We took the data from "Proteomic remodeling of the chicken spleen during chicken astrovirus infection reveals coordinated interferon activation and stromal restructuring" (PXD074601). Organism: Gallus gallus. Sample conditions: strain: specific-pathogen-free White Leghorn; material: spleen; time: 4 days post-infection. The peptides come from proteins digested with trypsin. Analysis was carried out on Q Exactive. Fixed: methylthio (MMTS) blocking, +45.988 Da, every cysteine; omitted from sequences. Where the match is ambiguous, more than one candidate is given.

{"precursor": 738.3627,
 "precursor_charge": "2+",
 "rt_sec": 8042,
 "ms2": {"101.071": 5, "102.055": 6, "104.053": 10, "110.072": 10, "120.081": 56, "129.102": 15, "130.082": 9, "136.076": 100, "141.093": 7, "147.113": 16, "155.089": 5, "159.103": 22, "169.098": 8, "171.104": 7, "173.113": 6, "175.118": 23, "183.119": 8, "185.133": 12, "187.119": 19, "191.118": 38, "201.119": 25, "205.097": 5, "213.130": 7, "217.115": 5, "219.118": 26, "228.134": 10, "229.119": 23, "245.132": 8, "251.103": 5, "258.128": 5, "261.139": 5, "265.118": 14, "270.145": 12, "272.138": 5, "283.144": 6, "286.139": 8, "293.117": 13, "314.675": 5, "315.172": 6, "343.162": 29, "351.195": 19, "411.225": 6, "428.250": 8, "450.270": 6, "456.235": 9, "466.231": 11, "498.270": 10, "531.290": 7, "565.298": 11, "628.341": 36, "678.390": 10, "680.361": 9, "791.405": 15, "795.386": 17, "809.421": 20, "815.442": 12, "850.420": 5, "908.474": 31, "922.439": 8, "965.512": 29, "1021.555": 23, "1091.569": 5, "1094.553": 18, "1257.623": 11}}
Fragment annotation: y1+ at 147.113, y4+ at 466.231, y5+ at 565.298, y7+ at 809.421, y9+ at 965.512, y10+ at 1094.553, y11+ at 1257.623, y1-H2O+ at 129.102, y7-H2O+ at 791.405, a2+ at 191.118, int GF at 205.097, int ML at 245.132, int EGV at 286.139, Imm-E at 102.055, Imm-M at 104.053, Imm-F at 120.081, Imm-Y at 136.076
Leading candidate: AFYEGVMLVDGFK, 99%
Mods: none
Chemical formula: C70H102N14O19S
Monoisotopic mass: 1474.7166 Da
Mass error: -3.9 ppm
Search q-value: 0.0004
Protein: Leucine--tRNA ligase, cytoplasmic (LARS, A0A8V0Z3U7)
Residues: 513-525
Organism: Gallus gallus
Precursor neutral mass: 1474.711 Da
Residues the ladder does not order: A1-F2, G5-V6, M7-L8, D10-F12